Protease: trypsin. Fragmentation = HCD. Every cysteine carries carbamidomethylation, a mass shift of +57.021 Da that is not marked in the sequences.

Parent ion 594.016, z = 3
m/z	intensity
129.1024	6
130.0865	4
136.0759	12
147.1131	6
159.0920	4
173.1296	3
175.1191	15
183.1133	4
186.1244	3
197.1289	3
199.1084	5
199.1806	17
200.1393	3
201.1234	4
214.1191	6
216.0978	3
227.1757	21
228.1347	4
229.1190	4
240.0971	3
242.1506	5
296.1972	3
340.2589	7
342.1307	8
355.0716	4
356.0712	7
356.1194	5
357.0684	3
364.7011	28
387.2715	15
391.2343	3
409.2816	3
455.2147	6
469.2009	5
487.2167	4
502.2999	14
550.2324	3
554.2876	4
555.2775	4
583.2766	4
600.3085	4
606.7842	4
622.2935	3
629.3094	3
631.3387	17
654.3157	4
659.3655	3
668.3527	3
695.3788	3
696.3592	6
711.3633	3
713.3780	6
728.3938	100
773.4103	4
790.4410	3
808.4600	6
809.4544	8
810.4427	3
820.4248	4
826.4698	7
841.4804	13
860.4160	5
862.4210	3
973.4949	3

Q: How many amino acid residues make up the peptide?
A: The peptide is 16 residues long.

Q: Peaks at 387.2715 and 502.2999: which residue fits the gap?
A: gap=115.0284; residue=aspartate (D); residue mass=115.0269

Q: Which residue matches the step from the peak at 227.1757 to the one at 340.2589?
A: Observed 113.0832, residue mass 113.0841, matched to leucine or isoleucine (L/I).

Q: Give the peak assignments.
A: 175.1191 -> y1 +R; 387.2715 -> y3 +LV; 502.2999 -> y4 +D; 631.3387 -> y5 +E; 728.3938 -> y6 +P; 364.7011 -> y6++; 841.4804 -> y7 +L; 227.1757 -> b2 +LL; 340.2589 -> b3 +I; 826.4698 -> b8; 711.3633 -> y6-NH3; 808.4600 -> b8-H2O; 199.1806 -> a2; 173.1296 -> internal SL-CO; 183.1133 -> internal SL-H2O; 201.1234 -> internal SL; 229.1190 -> internal LD; 342.1307 -> internal PED; 455.2147 -> internal LPED

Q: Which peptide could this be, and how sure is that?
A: LLILDGNSLLPEDLVR, 99%